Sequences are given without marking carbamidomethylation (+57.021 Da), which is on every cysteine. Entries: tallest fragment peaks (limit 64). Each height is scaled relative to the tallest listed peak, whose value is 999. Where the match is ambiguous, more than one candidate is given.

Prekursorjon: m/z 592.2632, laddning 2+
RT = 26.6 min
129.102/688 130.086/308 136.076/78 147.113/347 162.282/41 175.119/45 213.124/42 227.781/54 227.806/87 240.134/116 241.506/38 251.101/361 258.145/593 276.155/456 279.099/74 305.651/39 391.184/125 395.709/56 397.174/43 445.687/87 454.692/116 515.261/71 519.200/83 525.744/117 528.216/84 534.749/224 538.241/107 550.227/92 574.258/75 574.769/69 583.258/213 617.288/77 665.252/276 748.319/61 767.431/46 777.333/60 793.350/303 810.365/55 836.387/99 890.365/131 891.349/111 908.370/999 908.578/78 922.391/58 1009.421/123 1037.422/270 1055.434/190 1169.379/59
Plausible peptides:
#1 DYDRDKDEK - 99%
Formula: C48H74N14O21
Calculated mass: 1182.5153 Da
Bonds covered: 8 of 8
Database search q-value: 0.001
Species: Mus musculus
Order not shown by the fragments: none
Labelled peaks:
y1 147.113
y2 276.155
y3 391.184
y6^2+ 395.709
y8^2+ 534.749
b2 279.099
b4 550.227
b5 665.252
b6 793.350
b6^2+ 397.174
b7 908.370
b7^2+ 454.692
b8 1037.422
y1-18 129.102
y1-17 130.086
y2-18 258.145
y5-17 617.288
y8-18^2+ 525.744
b7-18 890.365
b7-17 891.349
b7-18^2+ 445.687
a2 251.101
a8 1009.421
p-18^2+ 583.258
int(DRDK) 515.261
imm(Y) 136.076

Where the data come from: The sample originates from Mus musculus. Digestion of the proteins employed trypsin. Instrument: Orbitrap Exploris 480 (fragmentation by HCD).